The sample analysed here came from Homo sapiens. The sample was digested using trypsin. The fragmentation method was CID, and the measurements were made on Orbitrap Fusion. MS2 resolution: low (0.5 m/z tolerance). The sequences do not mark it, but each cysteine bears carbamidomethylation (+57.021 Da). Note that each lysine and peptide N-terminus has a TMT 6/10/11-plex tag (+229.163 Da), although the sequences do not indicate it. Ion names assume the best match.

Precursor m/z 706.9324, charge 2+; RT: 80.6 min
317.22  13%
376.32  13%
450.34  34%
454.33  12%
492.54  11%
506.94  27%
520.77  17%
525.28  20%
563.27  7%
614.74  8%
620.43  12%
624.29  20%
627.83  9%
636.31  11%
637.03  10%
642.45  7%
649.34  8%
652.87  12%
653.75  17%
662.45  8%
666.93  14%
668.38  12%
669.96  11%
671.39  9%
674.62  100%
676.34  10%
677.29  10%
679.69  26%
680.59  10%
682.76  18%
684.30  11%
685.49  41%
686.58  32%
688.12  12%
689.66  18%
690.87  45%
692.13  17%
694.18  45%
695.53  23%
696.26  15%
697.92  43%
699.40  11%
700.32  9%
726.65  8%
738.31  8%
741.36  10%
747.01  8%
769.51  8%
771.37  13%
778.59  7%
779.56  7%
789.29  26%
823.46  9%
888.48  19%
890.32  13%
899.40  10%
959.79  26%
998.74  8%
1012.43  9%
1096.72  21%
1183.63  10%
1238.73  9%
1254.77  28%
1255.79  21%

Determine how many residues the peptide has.
A total of 10 residues.

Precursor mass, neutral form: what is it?
M = (m/z − 1.00728) × 2 = 1411.850 Da.

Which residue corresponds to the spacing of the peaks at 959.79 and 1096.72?
The separation is 136.93, consistent with histidine (H) at residue mass 137.06.

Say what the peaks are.
642.45 y5, 789.29 y6 +F, 888.48 y7 +V, 959.79 y8 +A, 1096.72 y9 +H, 317.22 b1 +S, 454.33 b2 +H, 525.28 b3 +A, 624.29 b4 +V, 771.37 b5 +F, 899.40 b6 +Q, 450.34 b6(2+), 1012.43 b7 +I, 563.27 b8(2+) +I, 1238.73 b9 +L, 697.92 prec-H2O(2+)

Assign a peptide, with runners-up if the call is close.
SHAVFQIILR, probability 99%

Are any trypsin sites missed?
Zero.

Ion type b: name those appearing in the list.
b1, b2, b3, b4, b5, b6, b7, b8 and b9.

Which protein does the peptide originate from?
Kinesin-like protein KIF2A (KIF2A, O00139), residues 435 to 444.

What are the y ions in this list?
y5, y6, y7, y8 and y9.